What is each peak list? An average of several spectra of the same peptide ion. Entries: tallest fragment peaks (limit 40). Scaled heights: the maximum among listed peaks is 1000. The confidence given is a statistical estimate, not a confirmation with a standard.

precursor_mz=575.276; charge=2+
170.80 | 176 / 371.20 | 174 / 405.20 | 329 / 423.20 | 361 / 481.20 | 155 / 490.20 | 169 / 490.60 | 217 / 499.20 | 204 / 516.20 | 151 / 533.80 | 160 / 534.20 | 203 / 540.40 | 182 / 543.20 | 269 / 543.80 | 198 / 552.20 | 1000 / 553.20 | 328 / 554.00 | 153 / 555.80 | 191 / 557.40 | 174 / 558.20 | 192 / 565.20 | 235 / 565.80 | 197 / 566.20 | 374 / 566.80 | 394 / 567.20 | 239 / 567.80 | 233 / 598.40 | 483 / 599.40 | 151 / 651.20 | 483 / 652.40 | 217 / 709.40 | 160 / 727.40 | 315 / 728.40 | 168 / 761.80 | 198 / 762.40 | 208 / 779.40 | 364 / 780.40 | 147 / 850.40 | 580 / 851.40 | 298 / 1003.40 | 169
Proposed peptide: GLEAQVEEM(ox)K
Conf.: 99%
Formula: C47H80N12O19S
Calculated mass: 1148.5383 Da
Matched intensity: 64%
Bond coverage: 7 of 9
Stretches of unproven order: G1-L2, E8-M9
Annotated peaks: 371.20 (b4) | 405.20 (y3-H2O) | 423.20 (y3) | 481.20 (b5-H2O) | 490.20 (y8²⁺) | 499.20 (b5) | 534.20 (y4-H2O) | 552.20 (y4) | 553.20 (y4 iso1) | 566.20 (prec-H2O²⁺) | 598.40 (b6) | 599.40 (b6 iso1) | 651.20 (y5) | 709.40 (b7-H2O) | 727.40 (b7) | 728.40 (b7 iso1) | 762.40 (y6-NH3) | 779.40 (y6) | 780.40 (y6 iso1) | 850.40 (y7) | 851.40 (y7 iso1) | 1003.40 (b9)

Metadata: This one is from Danio rerio. These are CID spectra. Fragment masses are of low resolution, good to about 0.5 m/z.